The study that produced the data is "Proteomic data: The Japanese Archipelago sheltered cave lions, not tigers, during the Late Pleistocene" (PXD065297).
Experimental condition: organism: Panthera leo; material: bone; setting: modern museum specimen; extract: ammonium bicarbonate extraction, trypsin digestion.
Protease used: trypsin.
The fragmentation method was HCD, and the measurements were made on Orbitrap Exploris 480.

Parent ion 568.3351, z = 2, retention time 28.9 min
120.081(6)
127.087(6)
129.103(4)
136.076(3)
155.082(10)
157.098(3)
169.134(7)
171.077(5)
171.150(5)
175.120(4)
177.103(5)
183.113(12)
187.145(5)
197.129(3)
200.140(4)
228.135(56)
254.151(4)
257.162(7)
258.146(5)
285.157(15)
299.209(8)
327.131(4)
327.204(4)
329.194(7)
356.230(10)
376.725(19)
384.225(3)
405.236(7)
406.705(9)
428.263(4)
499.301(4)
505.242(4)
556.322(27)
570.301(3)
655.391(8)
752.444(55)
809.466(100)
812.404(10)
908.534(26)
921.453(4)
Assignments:
- y1 +R, 175.12
- y3 +GP, 329.19
- y4 +V, 428.26
- y5 +A, 499.30
- y6 +G, 556.32
- y7 +V, 655.39
- y8 +P, 752.44
- y8^2, 376.73
- y9 +G, 809.47
- y9^2, 405.24
- y10 +V, 908.53
- b3 +AGV, 228.14
- b4 +V, 327.20
- b5 +G, 384.23
- a3, 200.14
- a4, 299.21
- a5, 356.23
- int. GP-28, 127.09
- int. GV-28, 129.10
- int. GP, 155.08
- int. GV, 157.10
- int. PV-28, 169.13
- int. PV, 197.13
- int. VGP, 254.15
- int. GAVG, 285.16
Putative peptide: AGVVGPVGAVGPR
Estimated probability: 99%
Mods: none
Calculated monoisotopic mass: 1134.6509 Da
Explained intensity: 82%
Precursor neutral mass: 1134.656 Da
Cleavage: one end was not made by the enzyme
Order taken from the database: A1-V3, G11-P12